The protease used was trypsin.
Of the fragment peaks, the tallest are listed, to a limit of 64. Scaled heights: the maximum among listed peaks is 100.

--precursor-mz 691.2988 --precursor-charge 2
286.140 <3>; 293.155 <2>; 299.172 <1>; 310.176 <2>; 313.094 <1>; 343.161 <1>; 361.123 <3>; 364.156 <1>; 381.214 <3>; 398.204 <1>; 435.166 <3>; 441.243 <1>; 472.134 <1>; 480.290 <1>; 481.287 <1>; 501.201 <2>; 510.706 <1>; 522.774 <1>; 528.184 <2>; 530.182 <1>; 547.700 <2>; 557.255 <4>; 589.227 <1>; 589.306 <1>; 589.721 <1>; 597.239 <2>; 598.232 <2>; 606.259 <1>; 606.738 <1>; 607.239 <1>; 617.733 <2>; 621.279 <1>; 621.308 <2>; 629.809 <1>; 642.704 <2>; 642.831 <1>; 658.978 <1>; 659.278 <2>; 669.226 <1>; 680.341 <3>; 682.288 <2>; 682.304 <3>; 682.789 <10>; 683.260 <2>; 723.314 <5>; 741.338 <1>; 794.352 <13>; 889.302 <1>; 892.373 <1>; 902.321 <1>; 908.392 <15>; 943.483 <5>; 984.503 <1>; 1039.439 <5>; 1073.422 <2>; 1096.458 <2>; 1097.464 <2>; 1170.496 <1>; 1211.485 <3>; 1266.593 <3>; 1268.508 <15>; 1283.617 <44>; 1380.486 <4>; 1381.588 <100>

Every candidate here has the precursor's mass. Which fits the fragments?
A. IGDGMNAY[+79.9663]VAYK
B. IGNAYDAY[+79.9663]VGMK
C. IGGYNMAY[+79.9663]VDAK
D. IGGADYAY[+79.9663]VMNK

The answer is A.

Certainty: 99%
Annotated peaks: precursor at 1381.59, y7 at 908.39, y11 at 1268.51, y6 at 794.35, precursor-NH3++ at 682.79, y5 at 723.31, y8 at 1039.44, y10 at 1211.49, b3 at 286.14, y3 at 381.21, y9 isotope at 1097.46, y10-H2O++ at 597.24, int. NAY[+79.9663]V at 528.18, y2 at 310.18, precursor-H2O++ at 682.29, y2-NH3 at 293.16, b7 at 659.28, y9 at 1096.46, b4 at 343.16, b8 at 902.32, y4 at 480.29